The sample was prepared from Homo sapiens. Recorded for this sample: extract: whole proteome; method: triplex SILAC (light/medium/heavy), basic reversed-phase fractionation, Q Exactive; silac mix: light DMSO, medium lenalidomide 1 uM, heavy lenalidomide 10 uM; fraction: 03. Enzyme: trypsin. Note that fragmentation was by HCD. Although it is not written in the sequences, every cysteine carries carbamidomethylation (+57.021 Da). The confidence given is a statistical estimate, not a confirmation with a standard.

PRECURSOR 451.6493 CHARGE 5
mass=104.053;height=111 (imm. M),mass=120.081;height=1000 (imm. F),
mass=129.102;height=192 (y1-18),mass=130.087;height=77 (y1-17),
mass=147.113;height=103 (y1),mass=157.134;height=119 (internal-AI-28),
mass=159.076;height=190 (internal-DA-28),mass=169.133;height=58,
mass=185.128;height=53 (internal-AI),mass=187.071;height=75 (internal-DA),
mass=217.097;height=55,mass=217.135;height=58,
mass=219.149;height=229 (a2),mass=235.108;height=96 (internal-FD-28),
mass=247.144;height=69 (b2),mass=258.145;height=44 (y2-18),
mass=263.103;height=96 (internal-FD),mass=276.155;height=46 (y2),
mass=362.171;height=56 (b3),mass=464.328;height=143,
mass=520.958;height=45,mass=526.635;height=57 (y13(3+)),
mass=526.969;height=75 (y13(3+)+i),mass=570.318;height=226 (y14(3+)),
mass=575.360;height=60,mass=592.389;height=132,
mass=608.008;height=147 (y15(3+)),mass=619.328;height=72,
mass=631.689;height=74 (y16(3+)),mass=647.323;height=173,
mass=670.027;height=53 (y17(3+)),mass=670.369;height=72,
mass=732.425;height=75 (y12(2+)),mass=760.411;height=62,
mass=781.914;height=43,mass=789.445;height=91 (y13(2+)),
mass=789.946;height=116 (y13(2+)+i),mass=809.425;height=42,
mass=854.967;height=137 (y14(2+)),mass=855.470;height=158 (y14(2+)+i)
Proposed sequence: VFDAIMNFKKEETAKLIEK (probable)
PTMs: none
Elemental formula: C103H168N24O30S
Calculated monoisotopic mass: 2253.2079 Da
Explained intensity: 79%
Bonds covered: 8 of 18
Protein: Elongation factor 2 (EEF2, P13639)
Residues: 300-318
Neutral mass: 2253.210 Da